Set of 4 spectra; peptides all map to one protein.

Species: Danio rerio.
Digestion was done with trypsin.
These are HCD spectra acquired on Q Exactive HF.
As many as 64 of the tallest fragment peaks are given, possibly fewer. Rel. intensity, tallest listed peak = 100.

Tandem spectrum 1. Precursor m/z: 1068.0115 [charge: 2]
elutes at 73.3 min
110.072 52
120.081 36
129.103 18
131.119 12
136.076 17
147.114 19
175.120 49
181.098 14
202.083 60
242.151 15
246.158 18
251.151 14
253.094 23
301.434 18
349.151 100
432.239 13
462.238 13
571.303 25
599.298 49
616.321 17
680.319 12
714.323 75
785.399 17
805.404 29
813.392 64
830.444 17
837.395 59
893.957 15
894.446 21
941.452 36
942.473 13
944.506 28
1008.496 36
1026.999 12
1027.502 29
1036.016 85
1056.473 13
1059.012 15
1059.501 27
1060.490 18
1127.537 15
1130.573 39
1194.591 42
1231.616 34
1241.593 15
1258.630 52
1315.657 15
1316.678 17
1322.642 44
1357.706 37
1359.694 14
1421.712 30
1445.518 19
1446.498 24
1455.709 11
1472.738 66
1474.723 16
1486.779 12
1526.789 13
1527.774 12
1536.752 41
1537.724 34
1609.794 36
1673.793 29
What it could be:
1) SNFLHDVQWNTLTM(+15.99)WAR (confidence 99%)
Peak annotations: 110.072 is imm H; 120.081 is imm F; 175.120 is y1; 202.083 is b2; 246.158 is y2; 251.151 is internal-LH; 253.094 is internal-HD; 349.151 is b3; 432.239 is y3; 462.238 is b4; 571.303 is a5; 599.298 is b5; 616.321 is y5-CH4SO; 680.319 is y5; 714.323 is b6; 785.399 is a7; 805.404 is y13-CH4SO++; 813.392 is b7; 837.395 is y13++; 894.446 is y7; 941.452 is b8; 944.506 is y8-CH4SO; 1008.496 is y8; 1036.016 is parent-CH4SO++; 1059.012 is parent-H2O++; 1059.501 is parent-NH3++; 1127.537 is b9; 1130.573 is y9-CH4SO; 1194.591 is y9; 1241.593 is b10; 1322.642 is y10; 1357.706 is y11-CH4SO; 1421.712 is y11; 1455.709 is b12; 1472.738 is y12-CH4SO; 1536.752 is y12; 1609.794 is y13-CH4SO; 1673.793 is y13

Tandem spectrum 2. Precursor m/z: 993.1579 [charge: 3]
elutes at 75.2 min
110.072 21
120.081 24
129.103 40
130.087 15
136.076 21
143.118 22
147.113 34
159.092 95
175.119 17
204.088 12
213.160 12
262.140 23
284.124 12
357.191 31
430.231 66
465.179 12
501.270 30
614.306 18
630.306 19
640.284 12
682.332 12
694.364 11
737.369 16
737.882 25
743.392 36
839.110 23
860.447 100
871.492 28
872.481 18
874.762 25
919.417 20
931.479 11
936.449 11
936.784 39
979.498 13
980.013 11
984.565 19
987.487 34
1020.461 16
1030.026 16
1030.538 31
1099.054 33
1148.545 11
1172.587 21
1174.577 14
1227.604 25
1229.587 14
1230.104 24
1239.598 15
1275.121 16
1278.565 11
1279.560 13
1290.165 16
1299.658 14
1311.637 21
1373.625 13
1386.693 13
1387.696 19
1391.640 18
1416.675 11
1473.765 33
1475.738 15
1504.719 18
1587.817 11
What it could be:
1) GLWYDFHTGNSLISSGEEIKLEAPADK (confidence 99%)
Peak annotations: 110.072 is imm H; 120.081 is imm F; 129.103 is y1-H2O; 130.087 is y1-NH3; 136.076 is imm Y; 143.118 is a2; 147.113 is y1; 159.092 is imm W; 262.140 is y2; 284.124 is internal-PAD; 357.191 is b3; 430.231 is y4; 465.179 is internal-WYD; 501.270 is y5; 630.306 is y6; 737.369 is y14++; 743.392 is y7; 871.492 is y8; 919.417 is b7; 936.449 is y25+++; 979.498 is y19++; 984.565 is y9; 987.487 is parent-NH3+++; 1020.461 is b8; 1030.026 is y20++; 1174.577 is b21++; 1229.587 is y23++; 1230.104 is b22-H2O++; 1278.565 is b11; 1279.560 is b11 iso1; 1299.658 is y12; 1373.625 is b12-H2O; 1386.693 is y13; 1387.696 is y13 iso1; 1391.640 is b12; 1473.765 is y14; 1504.719 is b13

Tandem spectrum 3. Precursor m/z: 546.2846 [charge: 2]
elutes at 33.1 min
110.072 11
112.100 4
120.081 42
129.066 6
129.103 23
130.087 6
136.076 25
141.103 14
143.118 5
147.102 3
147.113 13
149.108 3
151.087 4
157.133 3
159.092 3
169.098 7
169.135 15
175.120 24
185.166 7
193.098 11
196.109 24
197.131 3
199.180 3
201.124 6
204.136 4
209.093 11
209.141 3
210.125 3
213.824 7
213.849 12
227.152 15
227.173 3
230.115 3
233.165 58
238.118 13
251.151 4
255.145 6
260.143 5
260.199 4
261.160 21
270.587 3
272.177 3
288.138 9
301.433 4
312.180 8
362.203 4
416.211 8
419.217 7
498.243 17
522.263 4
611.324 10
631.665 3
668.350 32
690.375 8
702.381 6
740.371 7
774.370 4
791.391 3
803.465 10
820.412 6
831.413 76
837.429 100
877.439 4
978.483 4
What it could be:
1) FIYGLGEHR (confidence 99%)
Peak annotations: 110.072 is imm H; 120.081 is imm F; 136.076 is imm Y; 175.120 is y1; 233.165 is a2; 261.160 is b2; 312.180 is y2; 416.211 is y7++; 498.243 is y4; 611.324 is y5; 668.350 is y6; 831.413 is y7

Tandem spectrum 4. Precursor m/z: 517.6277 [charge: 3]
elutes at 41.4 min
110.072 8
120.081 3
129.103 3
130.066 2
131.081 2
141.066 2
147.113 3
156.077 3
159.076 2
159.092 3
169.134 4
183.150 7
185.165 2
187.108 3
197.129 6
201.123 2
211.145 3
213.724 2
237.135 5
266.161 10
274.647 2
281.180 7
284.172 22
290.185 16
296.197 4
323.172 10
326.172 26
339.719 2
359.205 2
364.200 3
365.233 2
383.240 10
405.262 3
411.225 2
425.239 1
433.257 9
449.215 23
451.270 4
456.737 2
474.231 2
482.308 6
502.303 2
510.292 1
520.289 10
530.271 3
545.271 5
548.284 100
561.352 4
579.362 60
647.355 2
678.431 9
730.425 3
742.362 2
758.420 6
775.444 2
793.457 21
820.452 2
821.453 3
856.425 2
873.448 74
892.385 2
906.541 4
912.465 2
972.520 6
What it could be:
1) RYEVPIDVPVVHK (confidence 99%)
Peak annotations: 110.072 is imm H; 129.103 is y1-H2O; 147.113 is y1; 169.134 is internal-VP-CO; 183.150 is internal-PI-CO; 197.129 is internal-VP; 211.145 is internal-PI; 237.135 is internal-VH; 266.161 is y2-H2O; 274.647 is b4++; 284.172 is y2; 290.185 is y5++; 296.197 is internal-VPV; 323.172 is b5++; 326.172 is internal-EVP; 339.719 is y6++; 383.240 is y3; 411.225 is internal-DVPV; 425.239 is internal-VPID; 433.257 is internal-PVVH; 449.215 is b3; 482.308 is y4; 502.303 is y9++; 520.289 is a4; 530.271 is b4-H2O; 548.284 is b4; 579.362 is y5; 678.431 is y6; 730.425 is a6; 758.420 is b6; 775.444 is y7-H2O; 793.457 is y7; 856.425 is b7-NH3; 873.448 is b7; 906.541 is y8; 972.520 is b8

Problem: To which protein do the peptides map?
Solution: Lysosomal alpha-glucosidase isoform X1 (gaa2, A0A8M3AXU8).

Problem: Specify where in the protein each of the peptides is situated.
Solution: RYEVPIDVPVVHK (222-234), FIYGLGEHR (288-296), SNFLHDVQWNTLTMWAR (297-313), GLWYDFHTGNSLISSGEEIKLEAPADK (802-828).

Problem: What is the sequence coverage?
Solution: 66 of 966 amino acid residues (7%).